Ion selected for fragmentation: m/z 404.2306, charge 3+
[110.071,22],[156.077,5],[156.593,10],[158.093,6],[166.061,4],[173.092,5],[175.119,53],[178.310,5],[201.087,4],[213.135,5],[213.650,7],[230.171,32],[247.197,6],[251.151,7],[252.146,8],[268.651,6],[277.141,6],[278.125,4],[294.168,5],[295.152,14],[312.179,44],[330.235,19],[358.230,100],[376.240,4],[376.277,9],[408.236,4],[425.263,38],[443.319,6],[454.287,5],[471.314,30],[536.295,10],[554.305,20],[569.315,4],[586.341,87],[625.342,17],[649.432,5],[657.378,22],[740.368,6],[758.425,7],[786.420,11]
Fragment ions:
y1	175.119
y2	312.179
y2^2	156.593
y3	425.263
y3^2	213.135
y4	554.305
y5	625.342
y6	740.368
b1	358.230
b2	471.314
b3	586.341
b4	657.378
b5	786.420
y1-17	158.093
y2-18	294.168
y2-17	295.152
y3-17	408.236
y4-18	536.295
y4-18^2	268.651
b2-17	454.287
b3-17	569.315
a1	330.235
a2	443.319
a5	758.425
internal AE-28	173.092
internal AE	201.087
internal IH	251.151
imm(H)	110.071
cleaved tag	230.171
Possible sequences:
1. [TMT6plex]-QLDAEIHR, probability 99%
Modified residues: a TMT 6/10/11-plex tag on the N-terminus
Molecular formula: C49[13C]4H88N15[15N]O16
Calculated mass: 1209.6669 Da
Cleavages seen: 7 of 7
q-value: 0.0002
Neutral mass: 1209.670 Da
Order not fixed by the main ion series: none

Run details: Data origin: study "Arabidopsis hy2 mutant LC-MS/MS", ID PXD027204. Organism of origin: Arabidopsis thaliana. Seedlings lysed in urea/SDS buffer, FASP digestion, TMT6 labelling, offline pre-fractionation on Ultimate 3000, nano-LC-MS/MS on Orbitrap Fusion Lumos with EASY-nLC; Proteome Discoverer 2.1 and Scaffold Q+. Sample details: strain: Col-4; material: seedlings; genotype: wild type; medium: half-strength Murashige and Skoog, 1% sucrose, agar; fraction: 5. Proteins were digested with trypsin. Instrument: Orbitrap Fusion Lumos; fragmentation: HCD.